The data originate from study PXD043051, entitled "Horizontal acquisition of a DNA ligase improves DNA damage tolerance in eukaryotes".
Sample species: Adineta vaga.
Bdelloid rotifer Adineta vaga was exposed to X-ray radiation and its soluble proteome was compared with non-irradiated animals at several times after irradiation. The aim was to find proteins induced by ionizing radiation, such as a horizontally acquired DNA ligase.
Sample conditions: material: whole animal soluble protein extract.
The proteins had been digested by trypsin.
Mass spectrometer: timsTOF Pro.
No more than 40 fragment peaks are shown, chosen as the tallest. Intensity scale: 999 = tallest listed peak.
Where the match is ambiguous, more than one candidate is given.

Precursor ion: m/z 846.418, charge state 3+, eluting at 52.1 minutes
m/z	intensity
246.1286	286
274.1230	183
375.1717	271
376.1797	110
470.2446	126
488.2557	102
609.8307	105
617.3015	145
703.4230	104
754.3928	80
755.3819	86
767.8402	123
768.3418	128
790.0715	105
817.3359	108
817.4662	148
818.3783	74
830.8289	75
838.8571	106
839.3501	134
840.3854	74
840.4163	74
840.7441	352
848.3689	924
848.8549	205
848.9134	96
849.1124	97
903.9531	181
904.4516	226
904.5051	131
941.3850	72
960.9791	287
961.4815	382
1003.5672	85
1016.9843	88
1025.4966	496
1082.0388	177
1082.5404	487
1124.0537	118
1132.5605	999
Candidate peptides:
1. C[+57.0215]ITLENSSGDKDVDVSNWTLKR (high, 90%)
Modified residues: carbamidomethylation on C1 | Elemental formula: C106H173N31O39S | Calculated monoisotopic mass: 2536.2228 Da | Explained intensity: 66% | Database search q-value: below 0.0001 | Measured neutral mass: 2536.232 Da | Stretches of unproven order: C1-I2, S8-D14, W18-R22
Matched peaks:
- y5, 703.42
- y6, 817.47
- y7, 904.51
- y8, 1003.57
- y16(2+), 903.95
- y17(2+), 960.98
- y18(2+), 1025.50
- y19(2+), 1082.04
- y20(2+), 1132.56
- y20(3+), 755.38
- b2, 274.12
- b3, 375.17
- b4, 488.26
- b5, 617.30
- b7, 818.38
- b14(2+), 767.84
- y18-NH3(2+), 1016.98
- y20-NH3(2+), 1124.05
- b4-H2O, 470.24
- a2, 246.13
- prec-H2O(3+), 840.42
- prec-NH3(3+), 840.74
- b14(2+)+i, 768.34
- y16(2+)+i, 904.45
- y17(2+)+i, 961.48